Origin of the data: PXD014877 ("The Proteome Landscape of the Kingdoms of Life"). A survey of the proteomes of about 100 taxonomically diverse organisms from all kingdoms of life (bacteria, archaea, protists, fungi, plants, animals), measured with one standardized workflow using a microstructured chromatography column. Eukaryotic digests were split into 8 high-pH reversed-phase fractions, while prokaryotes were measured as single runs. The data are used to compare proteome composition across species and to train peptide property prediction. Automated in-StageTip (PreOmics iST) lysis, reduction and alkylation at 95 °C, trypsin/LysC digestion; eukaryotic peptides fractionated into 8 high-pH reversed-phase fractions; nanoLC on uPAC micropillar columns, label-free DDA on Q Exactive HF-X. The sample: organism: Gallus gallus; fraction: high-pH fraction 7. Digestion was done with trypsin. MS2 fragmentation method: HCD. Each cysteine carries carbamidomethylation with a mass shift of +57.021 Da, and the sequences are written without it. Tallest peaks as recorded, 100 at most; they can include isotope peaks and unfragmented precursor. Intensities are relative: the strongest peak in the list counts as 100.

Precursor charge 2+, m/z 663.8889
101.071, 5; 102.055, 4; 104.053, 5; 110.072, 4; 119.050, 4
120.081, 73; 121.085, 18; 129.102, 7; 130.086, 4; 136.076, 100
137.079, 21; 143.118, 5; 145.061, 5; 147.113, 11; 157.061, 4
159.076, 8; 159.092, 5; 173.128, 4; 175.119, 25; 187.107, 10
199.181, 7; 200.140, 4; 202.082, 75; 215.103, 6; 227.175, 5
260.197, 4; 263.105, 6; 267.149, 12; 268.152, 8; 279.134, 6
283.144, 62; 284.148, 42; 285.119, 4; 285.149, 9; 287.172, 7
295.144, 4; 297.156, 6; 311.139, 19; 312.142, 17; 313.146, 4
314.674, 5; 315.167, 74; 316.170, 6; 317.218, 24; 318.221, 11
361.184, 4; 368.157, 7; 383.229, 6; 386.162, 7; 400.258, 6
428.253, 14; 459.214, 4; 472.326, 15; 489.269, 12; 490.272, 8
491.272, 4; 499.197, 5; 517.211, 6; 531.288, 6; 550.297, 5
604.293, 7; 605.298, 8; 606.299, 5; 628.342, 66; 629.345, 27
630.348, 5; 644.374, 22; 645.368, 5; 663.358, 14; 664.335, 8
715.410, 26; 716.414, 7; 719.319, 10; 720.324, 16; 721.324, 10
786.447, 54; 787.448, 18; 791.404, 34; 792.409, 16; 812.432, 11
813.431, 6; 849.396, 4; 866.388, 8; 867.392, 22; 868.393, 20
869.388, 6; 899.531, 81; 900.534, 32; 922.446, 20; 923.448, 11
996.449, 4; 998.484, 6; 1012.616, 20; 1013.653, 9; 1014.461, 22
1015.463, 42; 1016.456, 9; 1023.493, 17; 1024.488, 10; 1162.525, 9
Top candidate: SNLIIAAGDLAIR - 99%
Mods: none
Chemical formula: C58H103N17O18
Precursor error: -2.6 ppm
Intensity explained: 31%
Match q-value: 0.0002
Neutral mass: 1325.763 Da
Annotation: {"175.119": "y1", "202.082": "b2", "287.172": "a3", "297.156": "b3-H2O", "315.167": "b3", "316.170": "b3 M+1", "400.258": "a4", "428.253": "b4", "472.326": "y4", "644.374": "y6", "715.410": "y7", "716.414": "y7 M+1", "786.447": "y8", "787.448": "y8 M+1", "899.531": "y9", "900.534": "y9 M+1", "1012.616": "y10"}